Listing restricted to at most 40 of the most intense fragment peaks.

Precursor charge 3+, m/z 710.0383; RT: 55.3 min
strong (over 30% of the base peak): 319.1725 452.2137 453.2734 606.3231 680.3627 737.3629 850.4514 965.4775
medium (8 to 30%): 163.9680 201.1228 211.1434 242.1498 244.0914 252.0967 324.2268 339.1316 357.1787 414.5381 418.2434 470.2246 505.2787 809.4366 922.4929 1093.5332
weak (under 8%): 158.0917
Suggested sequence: (cam)-DPSLPLLELQDIMTSVSGR, probability 0.65 / D(cam)PSLPLLELQDIMTSVSGR, probability 0.05
Too few site-determining ions to place the modification firmly.
Measured neutral mass: 2127.093 Da
Assigned peaks, taking the likeliest candidate: 319.1725 [y3], 418.2434 [y4], 505.2787 [y5], 606.3231 [y6], 737.3629 [y7], 850.4514 [y8], 965.4775 [y9], 1093.5332 [y10], 470.2246 [b4], 680.3627 [b6], 922.4929 [b8], 158.0917 [y1-NH3], 252.0967 [b2-H2O], 339.1316 [b3-H2O], 452.2137 [b4-H2O], 201.1228 [int. SL], 211.1434 [int. LP], 242.1498 [int. LQ], 244.0914 [int. QD], 324.2268 [int. LPL], 357.1787 [int. LQD], 453.2734 [int. PLLE]

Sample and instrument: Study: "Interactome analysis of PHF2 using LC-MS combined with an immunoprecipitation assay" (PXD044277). Organism of origin: Homo sapiens. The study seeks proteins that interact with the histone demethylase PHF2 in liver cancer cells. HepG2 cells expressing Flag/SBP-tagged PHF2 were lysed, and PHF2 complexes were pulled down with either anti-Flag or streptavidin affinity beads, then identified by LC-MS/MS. Sample conditions: strain: HepG2; material: cells; genotype: overexpression of Flag/SBP-tagged PHF2; extract: streptavidin affinity pull-down; treatment: bait: Flag/SBP-PHF2. The protease here was trypsin. The peptide ions were fragmented by HCD; the mass spectrometer was Q Exactive.